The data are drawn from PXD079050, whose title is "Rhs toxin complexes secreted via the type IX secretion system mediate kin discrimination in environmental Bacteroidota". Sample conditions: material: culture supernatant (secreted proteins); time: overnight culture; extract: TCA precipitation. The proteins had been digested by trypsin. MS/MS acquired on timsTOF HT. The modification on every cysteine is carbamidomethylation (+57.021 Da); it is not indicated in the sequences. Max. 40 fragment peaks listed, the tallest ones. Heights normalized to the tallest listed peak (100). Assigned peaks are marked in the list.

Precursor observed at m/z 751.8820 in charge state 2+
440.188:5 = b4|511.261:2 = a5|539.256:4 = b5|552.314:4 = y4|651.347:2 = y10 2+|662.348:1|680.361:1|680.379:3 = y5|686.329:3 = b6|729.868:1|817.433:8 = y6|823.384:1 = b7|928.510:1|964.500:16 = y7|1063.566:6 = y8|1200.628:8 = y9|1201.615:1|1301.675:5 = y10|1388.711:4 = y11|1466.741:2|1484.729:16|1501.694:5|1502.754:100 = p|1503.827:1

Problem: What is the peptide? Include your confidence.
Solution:
  NSTHVFHQYTLR, probability 0.99

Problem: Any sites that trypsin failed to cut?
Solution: None present.

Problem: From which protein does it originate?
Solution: DegT/DnrJ/EryC1/StrS family aminotransferase (D1632_09295, A0A3M7LB74), residues 284 to 295; number of other genes with the same peptide: 1.